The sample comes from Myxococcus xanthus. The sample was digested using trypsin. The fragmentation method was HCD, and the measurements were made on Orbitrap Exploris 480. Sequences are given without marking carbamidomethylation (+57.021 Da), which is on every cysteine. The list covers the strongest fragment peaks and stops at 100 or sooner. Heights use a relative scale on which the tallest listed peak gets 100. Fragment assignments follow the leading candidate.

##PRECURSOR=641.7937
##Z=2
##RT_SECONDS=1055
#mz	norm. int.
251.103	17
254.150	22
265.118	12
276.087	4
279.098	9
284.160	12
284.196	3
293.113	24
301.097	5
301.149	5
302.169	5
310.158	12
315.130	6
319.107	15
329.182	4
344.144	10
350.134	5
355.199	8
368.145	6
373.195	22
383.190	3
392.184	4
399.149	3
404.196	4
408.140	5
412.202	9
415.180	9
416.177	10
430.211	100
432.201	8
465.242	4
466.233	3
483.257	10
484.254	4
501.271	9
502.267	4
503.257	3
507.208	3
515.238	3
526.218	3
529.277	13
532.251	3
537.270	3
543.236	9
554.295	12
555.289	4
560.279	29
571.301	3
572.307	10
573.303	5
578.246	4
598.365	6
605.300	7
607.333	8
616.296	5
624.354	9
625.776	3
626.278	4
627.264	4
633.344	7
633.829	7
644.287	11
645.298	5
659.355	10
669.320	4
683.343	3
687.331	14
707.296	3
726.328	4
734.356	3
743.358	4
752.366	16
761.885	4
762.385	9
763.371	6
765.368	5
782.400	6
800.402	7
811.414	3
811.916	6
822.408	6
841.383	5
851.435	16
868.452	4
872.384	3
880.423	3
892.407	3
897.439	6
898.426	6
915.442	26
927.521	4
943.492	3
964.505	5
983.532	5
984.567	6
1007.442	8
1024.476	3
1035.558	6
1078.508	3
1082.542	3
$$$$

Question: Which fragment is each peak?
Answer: {"y3 +YEG": 368.145, "b5": 501.271, "b6 +A": 572.307, "b7 +D": 687.331, "b8 +L": 800.402, "b9 +D": 915.442, "b10 +Y": 1078.508, "y3-H2O": 350.134, "y5-H2O": 578.246, "b3-H2O": 254.150, "b4-H2O": 355.199, "b5-H2O": 483.257, "b6-H2O": 554.295, "b7-H2O": 669.320, "b8-H2O": 782.400, "b9-H2O": 897.439, "b9-NH3": 898.426}

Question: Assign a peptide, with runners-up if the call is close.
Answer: ATVTQADLDYEG [0.99]

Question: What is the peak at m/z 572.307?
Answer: m/z 572.307 corresponds to b6, i.e. the first 6 residues (ATVTQA), charge 1+.

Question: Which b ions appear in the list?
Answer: b5, b6, b7, b8, b9 and b10.

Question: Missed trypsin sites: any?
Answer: No missed sites.

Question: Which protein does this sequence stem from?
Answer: Aspartate 1-decarboxylase (panD, Q1CXC6), residues 13 to 24.